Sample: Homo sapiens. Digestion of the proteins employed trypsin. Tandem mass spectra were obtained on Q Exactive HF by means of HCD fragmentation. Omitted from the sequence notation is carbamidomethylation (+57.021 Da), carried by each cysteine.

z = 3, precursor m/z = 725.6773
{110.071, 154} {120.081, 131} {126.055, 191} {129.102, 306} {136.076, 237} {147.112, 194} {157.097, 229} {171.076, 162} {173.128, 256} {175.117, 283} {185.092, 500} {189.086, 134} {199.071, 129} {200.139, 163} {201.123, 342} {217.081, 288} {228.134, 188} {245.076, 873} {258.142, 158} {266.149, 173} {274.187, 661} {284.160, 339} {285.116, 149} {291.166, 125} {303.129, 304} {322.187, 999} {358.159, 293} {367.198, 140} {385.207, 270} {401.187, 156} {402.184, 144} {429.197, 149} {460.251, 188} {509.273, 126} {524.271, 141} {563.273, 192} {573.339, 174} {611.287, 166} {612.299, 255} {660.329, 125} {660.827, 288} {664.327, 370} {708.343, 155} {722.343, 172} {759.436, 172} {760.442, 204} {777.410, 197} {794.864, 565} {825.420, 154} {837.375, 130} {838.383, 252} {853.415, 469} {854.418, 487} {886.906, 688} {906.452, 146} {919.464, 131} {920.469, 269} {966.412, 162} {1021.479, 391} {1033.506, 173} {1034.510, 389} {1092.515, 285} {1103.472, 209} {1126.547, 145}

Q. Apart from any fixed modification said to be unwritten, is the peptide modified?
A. Modifications to report: none.

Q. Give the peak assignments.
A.
322.187	y2
886.906	y16++
794.864	y14++
854.418	b9-H2O
201.123	b2
284.160	b3-H2O
660.827	b13-H2O++
175.117	y1
385.207	b4-H2O
173.128	a2
838.383	y15++
1103.472	y9
722.343	y6
966.412	y8
110.071	immonium H
120.081	immonium F
837.375	y7

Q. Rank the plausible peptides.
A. LSTTPSPTSSLHEDGVEDFR, very high, 99%

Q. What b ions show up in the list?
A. b2.